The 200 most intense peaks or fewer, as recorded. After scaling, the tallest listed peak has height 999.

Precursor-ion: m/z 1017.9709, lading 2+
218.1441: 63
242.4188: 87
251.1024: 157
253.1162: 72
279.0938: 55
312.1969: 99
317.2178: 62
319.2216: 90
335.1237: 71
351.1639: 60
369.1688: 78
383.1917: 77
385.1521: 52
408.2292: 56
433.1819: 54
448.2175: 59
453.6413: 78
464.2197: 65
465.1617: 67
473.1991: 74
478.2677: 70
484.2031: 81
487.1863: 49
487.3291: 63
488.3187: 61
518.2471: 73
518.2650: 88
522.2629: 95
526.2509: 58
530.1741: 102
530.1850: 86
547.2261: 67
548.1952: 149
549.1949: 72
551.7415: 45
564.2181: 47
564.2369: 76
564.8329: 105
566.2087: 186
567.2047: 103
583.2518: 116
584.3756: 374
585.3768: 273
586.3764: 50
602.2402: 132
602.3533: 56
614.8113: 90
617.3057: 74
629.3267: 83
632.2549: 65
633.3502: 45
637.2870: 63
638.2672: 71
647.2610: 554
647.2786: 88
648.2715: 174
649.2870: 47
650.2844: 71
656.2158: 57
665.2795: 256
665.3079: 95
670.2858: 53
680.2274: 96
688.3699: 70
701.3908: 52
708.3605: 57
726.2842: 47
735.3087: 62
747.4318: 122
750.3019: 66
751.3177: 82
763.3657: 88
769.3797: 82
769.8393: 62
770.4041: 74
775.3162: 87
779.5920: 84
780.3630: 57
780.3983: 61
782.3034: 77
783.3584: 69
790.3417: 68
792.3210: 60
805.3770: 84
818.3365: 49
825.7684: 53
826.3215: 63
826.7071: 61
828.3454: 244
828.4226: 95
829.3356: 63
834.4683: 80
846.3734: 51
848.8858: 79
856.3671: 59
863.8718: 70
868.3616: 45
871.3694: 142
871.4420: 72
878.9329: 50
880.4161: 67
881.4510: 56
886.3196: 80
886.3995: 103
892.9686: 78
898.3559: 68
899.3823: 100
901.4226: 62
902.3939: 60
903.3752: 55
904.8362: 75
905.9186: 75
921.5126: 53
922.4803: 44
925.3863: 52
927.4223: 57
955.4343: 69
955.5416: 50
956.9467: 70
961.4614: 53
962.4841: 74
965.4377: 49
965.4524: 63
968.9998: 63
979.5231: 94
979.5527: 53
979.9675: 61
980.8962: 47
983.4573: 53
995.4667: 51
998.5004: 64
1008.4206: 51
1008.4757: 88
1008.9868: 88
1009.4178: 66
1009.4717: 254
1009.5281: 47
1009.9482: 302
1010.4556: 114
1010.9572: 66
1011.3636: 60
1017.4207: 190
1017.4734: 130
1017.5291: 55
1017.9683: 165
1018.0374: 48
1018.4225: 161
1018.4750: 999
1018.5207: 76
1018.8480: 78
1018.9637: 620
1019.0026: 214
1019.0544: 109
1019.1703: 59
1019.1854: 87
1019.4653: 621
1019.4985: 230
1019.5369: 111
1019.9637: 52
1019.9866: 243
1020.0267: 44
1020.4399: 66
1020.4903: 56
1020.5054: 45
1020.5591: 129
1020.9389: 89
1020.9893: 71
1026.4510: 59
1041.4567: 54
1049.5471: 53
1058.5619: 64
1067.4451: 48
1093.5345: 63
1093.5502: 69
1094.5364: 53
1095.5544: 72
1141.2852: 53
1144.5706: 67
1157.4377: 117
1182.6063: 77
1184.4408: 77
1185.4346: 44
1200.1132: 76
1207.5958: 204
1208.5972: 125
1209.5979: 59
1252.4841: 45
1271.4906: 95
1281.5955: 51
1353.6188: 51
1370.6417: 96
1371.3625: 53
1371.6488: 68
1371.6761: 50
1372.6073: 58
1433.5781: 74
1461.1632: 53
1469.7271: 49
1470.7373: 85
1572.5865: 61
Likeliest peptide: DYEGTVYNDGSSYPGLVAK, probability 0.99
Calculated monoisotopic mass: 2033.9218 Da; Error: +2.7 ppm; Matched intensity: 23%; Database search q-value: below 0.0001; Source protein: Hephaestin (HEPH, Q9BQS7); Protein positions: 492-510; Observed mass: 2033.927 Da
Marked peaks: a2 at 251.1024, b2 at 279.0938, y3 at 317.2178, b4 at 465.1617, y5 at 487.3291, b5-H2O at 548.1952, b5-H2O isotope at 549.1949, b5 at 566.2087, y6 at 584.3756, y6 isotope at 585.3768, y6 2nd isotope at 586.3764, b6-H2O at 647.2610, b6 at 665.2795, y7 at 747.4318, b7 at 828.3454, y8 at 834.4683, y17²⁺ at 878.9329, y9 at 921.5126, p-NH3²⁺ at 1009.4717, p²⁺ at 1017.9683, y11 at 1093.5502, b11-NH3 at 1184.4408, b11-NH3 isotope at 1185.4346, y12 at 1207.5958, y12 isotope at 1208.5972, y12 2nd isotope at 1209.5979, b12-NH3 at 1271.4906, y13-NH3 at 1353.6188, y13 at 1370.6417, y13 isotope at 1371.6488, y14 at 1469.7271, y14 isotope at 1470.7373

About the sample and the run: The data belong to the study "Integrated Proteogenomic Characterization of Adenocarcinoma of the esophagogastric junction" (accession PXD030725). Species sampled: Homo sapiens. Sample details: material: esophagogastric junction tissue. For digestion, trypsin was used. Instrument: autoflex.